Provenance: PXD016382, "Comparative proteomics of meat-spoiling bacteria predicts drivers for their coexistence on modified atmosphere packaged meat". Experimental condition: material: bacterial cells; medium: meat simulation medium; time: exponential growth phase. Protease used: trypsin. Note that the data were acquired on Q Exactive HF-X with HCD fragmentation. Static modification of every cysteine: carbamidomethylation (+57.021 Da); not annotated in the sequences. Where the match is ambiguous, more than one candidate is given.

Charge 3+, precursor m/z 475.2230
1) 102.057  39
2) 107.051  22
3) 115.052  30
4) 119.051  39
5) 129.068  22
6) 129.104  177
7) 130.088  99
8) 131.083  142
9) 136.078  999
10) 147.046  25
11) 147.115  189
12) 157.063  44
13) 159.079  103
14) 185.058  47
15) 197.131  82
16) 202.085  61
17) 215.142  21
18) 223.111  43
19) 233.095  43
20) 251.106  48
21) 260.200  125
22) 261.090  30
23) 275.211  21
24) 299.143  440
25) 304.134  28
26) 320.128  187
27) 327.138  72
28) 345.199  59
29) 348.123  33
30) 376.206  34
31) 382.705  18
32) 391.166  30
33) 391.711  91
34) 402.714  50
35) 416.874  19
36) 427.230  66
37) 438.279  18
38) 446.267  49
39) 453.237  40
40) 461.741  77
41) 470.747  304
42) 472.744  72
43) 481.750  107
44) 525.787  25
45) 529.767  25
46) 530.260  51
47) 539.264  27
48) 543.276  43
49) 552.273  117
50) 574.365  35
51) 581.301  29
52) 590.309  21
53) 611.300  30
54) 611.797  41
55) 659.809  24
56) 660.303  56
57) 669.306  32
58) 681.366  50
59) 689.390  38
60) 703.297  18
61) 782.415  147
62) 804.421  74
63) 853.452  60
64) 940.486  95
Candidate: SNYDGTN[-17.0265]DKGEIK
Chance of being right: 70%
Fragment matches:
136.078: imm Y
147.115: y1
129.104: y1-18
260.200: y2
130.088: y1-17
472.744: y9^2
202.085: b2
345.199: y6^2
660.303: y12-17^2
530.260: y10^2
446.267: y4
185.058: b2-17
611.797: y11^2
102.057: imm E
689.390: y6
574.365: y5
348.123: b3-17
659.809: y12-18^2